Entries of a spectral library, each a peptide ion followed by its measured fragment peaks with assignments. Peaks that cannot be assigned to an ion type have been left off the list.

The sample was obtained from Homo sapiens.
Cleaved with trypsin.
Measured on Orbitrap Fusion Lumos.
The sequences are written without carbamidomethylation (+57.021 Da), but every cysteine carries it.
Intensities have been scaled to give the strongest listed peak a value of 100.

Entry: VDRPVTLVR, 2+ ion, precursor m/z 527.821
158.091  8% "y(1)-NH3"
175.118  59% "y(1)"
215.102  10% "b(2)"
257.160  8% "y(2)-NH3"
369.191  14% "int. DRP"
371.203  28% "b(3)"
412.262  10% "y(7)-NH3^2"
420.774  100% "y(7)^2"
518.815  10% "prec-H2O^2"
519.315  13% "prec-H2O^2 iso1"
668.377  11% "b(6)"
684.440  71% "y(6)"
781.456  28% "b(7)"
852.531  16% "a(8)"
880.522  27% "b(8)"
938.538  11% "y(8)-NH3"
Probability: 99%

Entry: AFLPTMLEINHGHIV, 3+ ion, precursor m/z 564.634
171.112  20% "int. PT-CO"
181.097  8% "int. PT-H2O"
183.148  9% "int. LP-CO"
191.117  100% "a(2)"
199.107  16% "int. PT"
211.144  10% "int. LP"
219.112  72% "b(2)"
312.138  13% "int. PTM-H2O"
330.148  14% "int. PTM"
332.196  10% "b(3)"
454.240  10% "y(12)^3"
516.283  11% "y(9)^2"
572.274  11% "int. PTMLE"
581.810  12% "y(10)^2"
676.357  10% "y(6)"
680.854  20% "y(12)^2"
789.439  16% "y(7)"
918.479  18% "y(8)"
1031.563  23% "y(9)"
1162.598  14% "y(10)"
1263.656  12% "y(11)"
Probability: 99%